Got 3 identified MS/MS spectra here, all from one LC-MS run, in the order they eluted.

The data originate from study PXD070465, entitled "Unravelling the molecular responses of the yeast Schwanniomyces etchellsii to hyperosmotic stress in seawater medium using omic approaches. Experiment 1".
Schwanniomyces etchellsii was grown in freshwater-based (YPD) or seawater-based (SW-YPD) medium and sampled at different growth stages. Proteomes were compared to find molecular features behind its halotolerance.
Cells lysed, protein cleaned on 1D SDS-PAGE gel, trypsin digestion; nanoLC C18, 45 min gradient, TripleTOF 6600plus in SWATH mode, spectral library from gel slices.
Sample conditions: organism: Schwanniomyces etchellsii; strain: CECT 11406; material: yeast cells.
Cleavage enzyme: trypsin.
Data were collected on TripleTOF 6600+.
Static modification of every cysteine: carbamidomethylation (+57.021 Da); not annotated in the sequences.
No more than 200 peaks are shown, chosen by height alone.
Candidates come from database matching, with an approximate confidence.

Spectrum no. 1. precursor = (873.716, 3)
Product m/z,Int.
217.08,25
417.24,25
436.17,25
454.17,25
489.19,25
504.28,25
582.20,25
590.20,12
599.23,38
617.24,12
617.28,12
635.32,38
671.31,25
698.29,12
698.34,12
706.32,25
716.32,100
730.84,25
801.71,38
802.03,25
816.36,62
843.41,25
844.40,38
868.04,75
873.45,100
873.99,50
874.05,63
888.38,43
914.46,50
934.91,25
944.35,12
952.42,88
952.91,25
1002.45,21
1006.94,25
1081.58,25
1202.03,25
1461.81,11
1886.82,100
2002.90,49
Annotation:
m/z 217.08: b2
m/z 417.24: y3
m/z 489.19: b5
m/z 504.28: y4
m/z 599.23: b6-H2O
m/z 635.32: y5
m/z 716.32: b7
m/z 816.36: y16(2+)
m/z 843.41: y7
m/z 868.04: precursor-NH3(3+)
m/z 888.38: y18(2+)
m/z 914.46: y8
m/z 952.42: y19(2+)
m/z 952.91: y19(2+) M+1
m/z 1202.03: y24(2+)
m/z 1886.82: y19-NH3
m/z 2002.90: y20
Candidate: SETGNQVQGSGDGDTASNAHAMSELR (0.90)
Intensity explained: 56%; Cleavages seen: 11 of 25; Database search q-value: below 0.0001

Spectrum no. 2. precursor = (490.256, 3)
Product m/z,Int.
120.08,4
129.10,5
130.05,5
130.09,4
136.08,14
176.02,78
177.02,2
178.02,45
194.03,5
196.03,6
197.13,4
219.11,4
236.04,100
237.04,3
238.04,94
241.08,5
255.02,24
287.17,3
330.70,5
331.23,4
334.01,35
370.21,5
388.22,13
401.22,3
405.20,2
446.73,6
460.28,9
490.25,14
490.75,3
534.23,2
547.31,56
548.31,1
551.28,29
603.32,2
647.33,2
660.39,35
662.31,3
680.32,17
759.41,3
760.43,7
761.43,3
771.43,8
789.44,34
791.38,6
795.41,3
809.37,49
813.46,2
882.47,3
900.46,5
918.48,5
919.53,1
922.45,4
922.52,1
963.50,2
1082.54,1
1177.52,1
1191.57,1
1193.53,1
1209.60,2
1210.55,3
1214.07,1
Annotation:
m/z 129.10: y1-H2O
m/z 130.09: y1-NH3
m/z 136.08: immonium Y
m/z 287.17: b3
m/z 330.70: y6(2+)
m/z 331.23: y3
m/z 370.21: b4-H2O
m/z 388.22: b4
m/z 460.28: y4
m/z 490.25: precursor(3+)
m/z 547.31: y5
m/z 548.31: y5 M+1
m/z 551.28: b5
m/z 660.39: y6
m/z 662.31: b6-H2O
m/z 680.32: b6
m/z 771.43: y7-H2O
m/z 789.44: y7
m/z 809.37: b7
m/z 900.46: y8-H2O
m/z 918.48: y8
m/z 922.45: b8
m/z 1191.57: b11-H2O
Candidate: KSATYEEISEAIK (0.99)
Intensity explained: 40%; Cleavages seen: 8 of 12; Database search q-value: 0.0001

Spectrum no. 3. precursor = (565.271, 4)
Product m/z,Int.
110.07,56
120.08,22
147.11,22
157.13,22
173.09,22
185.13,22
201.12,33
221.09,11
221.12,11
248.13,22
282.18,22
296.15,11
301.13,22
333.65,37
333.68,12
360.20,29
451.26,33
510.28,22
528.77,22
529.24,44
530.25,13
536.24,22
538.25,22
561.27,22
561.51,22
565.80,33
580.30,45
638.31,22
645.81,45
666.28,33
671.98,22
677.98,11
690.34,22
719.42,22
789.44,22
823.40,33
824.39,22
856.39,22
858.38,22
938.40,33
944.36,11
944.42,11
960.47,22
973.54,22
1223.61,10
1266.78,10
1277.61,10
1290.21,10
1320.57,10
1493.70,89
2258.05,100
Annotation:
m/z 110.07: immonium H
m/z 120.08: immonium F
m/z 201.12: a2
m/z 333.65: b5(2+)
m/z 451.26: y3
m/z 529.24: b4
m/z 530.25: b4 M+1
m/z 580.30: y4
m/z 666.28: b5
m/z 823.40: y6
m/z 938.40: y7
m/z 1493.70: y12
m/z 2258.05: precursor
Candidate: DIHYHVGFLTHDNEEYLR (0.90)
Intensity explained: 43%; Cleavages seen: 7 of 17; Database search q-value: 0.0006